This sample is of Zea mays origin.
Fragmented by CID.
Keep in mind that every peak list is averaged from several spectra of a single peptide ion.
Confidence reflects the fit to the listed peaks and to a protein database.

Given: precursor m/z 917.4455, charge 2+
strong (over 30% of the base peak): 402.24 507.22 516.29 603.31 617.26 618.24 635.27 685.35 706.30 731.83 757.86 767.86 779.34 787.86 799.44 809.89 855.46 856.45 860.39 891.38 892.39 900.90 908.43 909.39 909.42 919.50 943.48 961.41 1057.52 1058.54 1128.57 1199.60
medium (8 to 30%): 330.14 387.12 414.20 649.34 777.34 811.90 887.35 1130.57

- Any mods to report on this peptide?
  No modifications to list.

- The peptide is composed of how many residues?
  A total of 20 residues.

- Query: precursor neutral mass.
  1832.876 Da. Working: subtract the proton mass 1.00728 from the m/z, then multiply by 2.

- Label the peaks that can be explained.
  402.24 y4, 516.29 y5, 603.31 y6, 799.44 y8, 856.45 y9, 943.48 y10, 1057.52 y11, 1128.57 y12, 1199.60 y13, 809.89 y18 2+, 507.22 b5, 635.27 b7, 706.30 b8, 777.34 b9, 891.38 b10, 685.35 y7-NH3, 757.86 y17-NH3 2+, 617.26 b7-H2O, 618.24 b7-NH3, 961.41 b11-NH3, 908.43 parent-H2O 2+, 330.14 internal ANSG, 892.39 b10 M+1

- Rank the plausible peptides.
  #1 NTSFGGAAANSGPVSNAVGR | 0.99

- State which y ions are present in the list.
  y4, y5, y6, y8, y9, y10, y11, y12, y13 and y18.